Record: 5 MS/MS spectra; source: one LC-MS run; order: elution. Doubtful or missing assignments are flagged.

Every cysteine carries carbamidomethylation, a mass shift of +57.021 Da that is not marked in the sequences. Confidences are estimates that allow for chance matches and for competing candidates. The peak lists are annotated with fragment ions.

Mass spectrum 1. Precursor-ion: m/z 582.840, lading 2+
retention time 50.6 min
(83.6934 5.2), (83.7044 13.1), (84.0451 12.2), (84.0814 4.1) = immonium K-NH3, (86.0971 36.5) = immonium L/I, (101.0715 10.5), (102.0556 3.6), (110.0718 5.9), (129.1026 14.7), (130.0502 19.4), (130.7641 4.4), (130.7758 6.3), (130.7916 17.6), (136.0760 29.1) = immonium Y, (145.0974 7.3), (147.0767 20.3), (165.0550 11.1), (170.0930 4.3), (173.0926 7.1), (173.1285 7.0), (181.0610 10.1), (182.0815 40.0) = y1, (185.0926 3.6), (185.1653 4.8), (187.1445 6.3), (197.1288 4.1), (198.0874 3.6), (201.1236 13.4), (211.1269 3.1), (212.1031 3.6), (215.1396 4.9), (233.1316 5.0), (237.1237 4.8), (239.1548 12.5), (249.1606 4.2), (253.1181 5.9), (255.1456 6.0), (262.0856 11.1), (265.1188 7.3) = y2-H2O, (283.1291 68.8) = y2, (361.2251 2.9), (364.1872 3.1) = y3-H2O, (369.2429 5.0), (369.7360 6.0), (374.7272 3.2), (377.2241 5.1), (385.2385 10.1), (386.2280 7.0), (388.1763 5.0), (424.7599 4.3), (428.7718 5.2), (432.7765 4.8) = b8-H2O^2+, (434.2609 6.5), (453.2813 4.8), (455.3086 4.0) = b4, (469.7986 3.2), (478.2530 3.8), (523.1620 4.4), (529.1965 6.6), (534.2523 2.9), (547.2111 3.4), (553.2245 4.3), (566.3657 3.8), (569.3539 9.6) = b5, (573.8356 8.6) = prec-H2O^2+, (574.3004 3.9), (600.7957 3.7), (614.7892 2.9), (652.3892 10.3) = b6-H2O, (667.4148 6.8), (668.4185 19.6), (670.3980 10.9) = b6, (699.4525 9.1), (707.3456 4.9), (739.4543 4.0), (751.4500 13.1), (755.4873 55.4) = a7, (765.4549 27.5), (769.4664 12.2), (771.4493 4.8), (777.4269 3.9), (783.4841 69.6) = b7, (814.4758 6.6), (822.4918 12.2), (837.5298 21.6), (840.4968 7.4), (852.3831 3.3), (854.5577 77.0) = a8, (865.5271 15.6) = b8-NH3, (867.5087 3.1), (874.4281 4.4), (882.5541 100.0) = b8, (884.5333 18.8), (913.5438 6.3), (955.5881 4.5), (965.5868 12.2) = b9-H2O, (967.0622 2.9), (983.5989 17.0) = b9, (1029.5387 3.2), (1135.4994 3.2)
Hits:
1) RKGINTLVTY (confidence 99%)
PTMs: none

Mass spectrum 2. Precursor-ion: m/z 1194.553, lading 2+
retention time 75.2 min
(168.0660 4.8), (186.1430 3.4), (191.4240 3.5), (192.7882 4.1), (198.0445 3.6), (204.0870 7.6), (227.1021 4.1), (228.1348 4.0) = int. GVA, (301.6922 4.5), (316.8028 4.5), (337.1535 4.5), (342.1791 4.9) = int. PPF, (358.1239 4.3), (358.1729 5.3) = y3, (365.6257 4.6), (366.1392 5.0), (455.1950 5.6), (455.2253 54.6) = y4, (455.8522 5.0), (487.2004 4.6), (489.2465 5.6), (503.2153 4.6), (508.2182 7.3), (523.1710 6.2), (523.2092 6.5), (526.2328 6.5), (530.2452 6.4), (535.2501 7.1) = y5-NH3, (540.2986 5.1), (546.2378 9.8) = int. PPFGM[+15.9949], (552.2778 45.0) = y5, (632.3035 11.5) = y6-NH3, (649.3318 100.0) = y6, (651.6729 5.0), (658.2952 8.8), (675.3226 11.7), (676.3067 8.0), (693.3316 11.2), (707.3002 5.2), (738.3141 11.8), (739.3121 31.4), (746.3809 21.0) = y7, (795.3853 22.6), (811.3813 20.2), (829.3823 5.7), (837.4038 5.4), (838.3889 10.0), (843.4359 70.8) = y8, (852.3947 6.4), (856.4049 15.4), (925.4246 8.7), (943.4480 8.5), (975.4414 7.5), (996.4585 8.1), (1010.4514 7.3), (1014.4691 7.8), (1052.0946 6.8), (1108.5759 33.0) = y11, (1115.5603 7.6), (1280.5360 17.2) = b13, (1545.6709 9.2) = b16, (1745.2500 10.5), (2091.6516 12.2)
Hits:
1) MGMGVAGMPPFGM[+15.9949]PPAPPPPPPQN (confidence 55%)
2) MGMGVAGM[+15.9949]PPFGMPPAPPPPPPQN (confidence 15%)
3) MGM[+15.9949]GVAGMPPFGMPPAPPPPPPQN (confidence 15%)
Same sequence; the site is what is uncertain.

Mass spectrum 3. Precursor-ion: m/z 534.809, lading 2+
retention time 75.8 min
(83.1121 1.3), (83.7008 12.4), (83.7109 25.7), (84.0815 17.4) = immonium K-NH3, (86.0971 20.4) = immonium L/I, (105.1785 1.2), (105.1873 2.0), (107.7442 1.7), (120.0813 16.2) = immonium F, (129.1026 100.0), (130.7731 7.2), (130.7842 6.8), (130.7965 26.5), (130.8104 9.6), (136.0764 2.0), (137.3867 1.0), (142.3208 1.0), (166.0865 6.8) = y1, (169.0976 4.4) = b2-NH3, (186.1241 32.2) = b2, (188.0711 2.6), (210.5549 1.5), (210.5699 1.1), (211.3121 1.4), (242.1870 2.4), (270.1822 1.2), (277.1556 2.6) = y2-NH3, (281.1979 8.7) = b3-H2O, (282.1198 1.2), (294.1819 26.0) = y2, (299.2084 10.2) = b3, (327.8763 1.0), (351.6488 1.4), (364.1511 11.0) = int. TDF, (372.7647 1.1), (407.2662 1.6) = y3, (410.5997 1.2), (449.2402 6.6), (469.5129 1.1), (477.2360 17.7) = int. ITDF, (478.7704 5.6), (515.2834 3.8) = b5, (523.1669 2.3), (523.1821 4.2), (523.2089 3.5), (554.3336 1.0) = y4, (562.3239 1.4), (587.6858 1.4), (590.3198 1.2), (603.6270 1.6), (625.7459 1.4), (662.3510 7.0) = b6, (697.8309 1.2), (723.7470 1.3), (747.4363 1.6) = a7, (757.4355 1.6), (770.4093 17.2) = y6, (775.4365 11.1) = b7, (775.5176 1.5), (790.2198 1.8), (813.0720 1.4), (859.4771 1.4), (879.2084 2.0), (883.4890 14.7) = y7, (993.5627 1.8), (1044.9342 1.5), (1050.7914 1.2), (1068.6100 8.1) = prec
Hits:
1) GKITDFIKF (confidence 99%)
PTMs: none

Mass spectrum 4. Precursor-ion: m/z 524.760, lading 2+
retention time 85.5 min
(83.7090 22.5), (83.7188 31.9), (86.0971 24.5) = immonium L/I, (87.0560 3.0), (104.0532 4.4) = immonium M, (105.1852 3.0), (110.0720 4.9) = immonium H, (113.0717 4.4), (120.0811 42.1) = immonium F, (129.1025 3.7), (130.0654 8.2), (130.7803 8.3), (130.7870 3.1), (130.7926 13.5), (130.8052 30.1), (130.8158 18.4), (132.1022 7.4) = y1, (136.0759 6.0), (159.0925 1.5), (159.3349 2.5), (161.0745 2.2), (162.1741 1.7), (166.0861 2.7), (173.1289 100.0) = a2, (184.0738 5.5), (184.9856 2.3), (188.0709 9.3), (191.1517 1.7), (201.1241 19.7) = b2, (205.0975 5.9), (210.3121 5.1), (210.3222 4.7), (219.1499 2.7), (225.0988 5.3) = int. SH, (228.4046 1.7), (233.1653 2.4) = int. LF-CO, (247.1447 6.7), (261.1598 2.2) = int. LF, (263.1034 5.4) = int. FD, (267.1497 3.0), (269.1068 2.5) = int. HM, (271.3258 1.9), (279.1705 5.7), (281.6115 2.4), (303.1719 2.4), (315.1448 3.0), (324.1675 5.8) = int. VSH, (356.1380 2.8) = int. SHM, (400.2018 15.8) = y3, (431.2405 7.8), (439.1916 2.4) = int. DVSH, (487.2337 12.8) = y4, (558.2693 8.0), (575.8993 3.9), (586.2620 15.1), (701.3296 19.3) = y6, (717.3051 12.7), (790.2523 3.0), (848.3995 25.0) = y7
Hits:
1) SLFDVSHML (confidence 98%)
PTMs: none

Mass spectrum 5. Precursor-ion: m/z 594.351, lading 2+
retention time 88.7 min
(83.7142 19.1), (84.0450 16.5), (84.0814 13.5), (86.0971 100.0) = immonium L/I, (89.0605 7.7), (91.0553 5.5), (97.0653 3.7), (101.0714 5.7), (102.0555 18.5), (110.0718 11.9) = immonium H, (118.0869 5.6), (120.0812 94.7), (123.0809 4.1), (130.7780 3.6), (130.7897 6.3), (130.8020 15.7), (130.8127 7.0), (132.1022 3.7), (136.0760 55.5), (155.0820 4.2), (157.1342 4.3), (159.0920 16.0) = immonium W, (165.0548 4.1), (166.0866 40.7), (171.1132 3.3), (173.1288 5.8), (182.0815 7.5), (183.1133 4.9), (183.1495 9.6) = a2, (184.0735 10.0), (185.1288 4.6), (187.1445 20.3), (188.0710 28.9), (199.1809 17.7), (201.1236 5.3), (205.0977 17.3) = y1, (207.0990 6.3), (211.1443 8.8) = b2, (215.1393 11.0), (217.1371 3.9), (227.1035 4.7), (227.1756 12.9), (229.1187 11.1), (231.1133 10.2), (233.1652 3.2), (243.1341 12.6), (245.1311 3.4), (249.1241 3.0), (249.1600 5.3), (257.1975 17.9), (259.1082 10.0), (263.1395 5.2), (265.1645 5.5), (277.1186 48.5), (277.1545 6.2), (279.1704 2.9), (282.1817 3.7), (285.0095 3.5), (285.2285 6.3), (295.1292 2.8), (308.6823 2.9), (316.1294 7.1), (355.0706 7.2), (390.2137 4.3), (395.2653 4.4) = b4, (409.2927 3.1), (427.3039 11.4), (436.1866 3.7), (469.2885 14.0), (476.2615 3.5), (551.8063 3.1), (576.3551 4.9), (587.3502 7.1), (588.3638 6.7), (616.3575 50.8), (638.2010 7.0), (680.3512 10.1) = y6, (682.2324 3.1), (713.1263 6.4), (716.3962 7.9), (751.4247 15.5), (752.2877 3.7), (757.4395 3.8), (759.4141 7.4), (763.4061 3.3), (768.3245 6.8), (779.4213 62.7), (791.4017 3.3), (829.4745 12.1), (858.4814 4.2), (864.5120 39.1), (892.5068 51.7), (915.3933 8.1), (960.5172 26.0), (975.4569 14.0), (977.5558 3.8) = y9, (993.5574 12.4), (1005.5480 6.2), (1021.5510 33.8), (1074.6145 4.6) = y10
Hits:
1) LPLALPAHGLW (confidence 90%)
PTMs: none

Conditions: In terms of species, the sample is from Homo sapiens. Sample details: strain: Fibro-iPSC; material: cells; treatment: interferon gamma; dose: 40 ng/mL; time: 72 hours; extract: MHC class I immunoprecipitation (W6/32). The peptides under study were measured in the absence of a protease digestion step. The instrument in this experiment was Q Exactive HF.